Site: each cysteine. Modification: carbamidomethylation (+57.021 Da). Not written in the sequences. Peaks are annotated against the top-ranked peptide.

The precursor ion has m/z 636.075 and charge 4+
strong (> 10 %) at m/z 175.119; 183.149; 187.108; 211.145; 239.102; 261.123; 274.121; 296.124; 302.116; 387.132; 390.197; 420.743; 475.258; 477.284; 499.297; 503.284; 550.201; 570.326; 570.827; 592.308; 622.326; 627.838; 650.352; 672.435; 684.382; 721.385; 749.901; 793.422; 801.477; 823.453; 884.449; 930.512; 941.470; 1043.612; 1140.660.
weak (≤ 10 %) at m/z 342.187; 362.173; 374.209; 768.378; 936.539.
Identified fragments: 175.119 = y1 +R | 499.297 = y4 +PNL | 420.743 = y7^2 +GQR | 477.284 = y8^2 +I | 570.326 = y9^2 +W | 627.838 = y10^2 +D | 684.382 = y11^2 +L | 749.901 = y12^2 +M | 793.422 = y13^2 +S | 362.173 = b3 +TPY | 475.258 = b4 +L | 622.326 = b5 +F | 823.453 = y7-17 | 936.539 = y8-17 | 261.123 = internal-PY | 274.121 = internal-DW-28 | 302.116 = internal-DW | 342.187 = internal-GQR | 374.209 = internal-PYL | 570.827 = y9^2 iso1
Top candidate: TPYLFYGNSMLDWIGQRPNLR
ID confidence: 99%
Modified residues: none
Chemical formula: C117H173N31O31S
Matched intensity: 56%
Bonds covered: 12 of 20
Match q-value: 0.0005
Species: Trichuris suis
Observed mass: 2540.271 Da
Order taken from the database: T1-Y3, Y6-N8, G15-R17, P18-L20

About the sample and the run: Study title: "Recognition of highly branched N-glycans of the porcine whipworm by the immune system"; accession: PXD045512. Species sampled: Trichuris suis. The proteins underwent trypsin digestion. Mass spectrometer used: Q Exactive.